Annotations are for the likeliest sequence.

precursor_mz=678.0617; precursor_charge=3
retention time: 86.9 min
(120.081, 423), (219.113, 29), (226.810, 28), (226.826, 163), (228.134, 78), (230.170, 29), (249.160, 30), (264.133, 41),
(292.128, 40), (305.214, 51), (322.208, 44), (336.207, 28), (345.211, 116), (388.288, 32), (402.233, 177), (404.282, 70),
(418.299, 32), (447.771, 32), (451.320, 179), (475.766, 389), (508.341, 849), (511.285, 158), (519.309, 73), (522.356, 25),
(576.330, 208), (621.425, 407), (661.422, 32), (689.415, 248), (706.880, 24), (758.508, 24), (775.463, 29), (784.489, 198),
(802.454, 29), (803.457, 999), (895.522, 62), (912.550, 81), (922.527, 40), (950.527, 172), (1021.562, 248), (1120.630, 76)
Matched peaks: 120.081 [immonium F] | 219.113 [int. FA] | 228.134 [int. LN] | 264.133 [int. QY-CO] | 292.128 [int. QY] | 305.214 [cleaved tag] | 404.282 [b1] | 451.320 [y1] | 508.341 [y2] | 519.309 [b2] | 576.330 [b3] | 621.425 [y3] | 661.422 [a4] | 689.415 [b4] | 775.463 [a5] | 784.489 [y4] | 803.457 [b5] | 895.522 [y5-NH3] | 912.550 [y5] | 922.527 [a6] | 950.527 [b6] | 1021.562 [b7] | 1120.630 [b8]
Putative peptide: [TMTpro]-VDGLNFAVQYLGK[TMTpro] [very high]
Chemical formula: C82[13C]14H152N18[15N]4O25; Share of listed intensity explained: 77%; Backbone bonds with an ion: 12 of 12; Neutral mass: 2031.163 Da

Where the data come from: Proteins were subjected to digestion with trypsin. The instrument used was Orbitrap Fusion Lumos.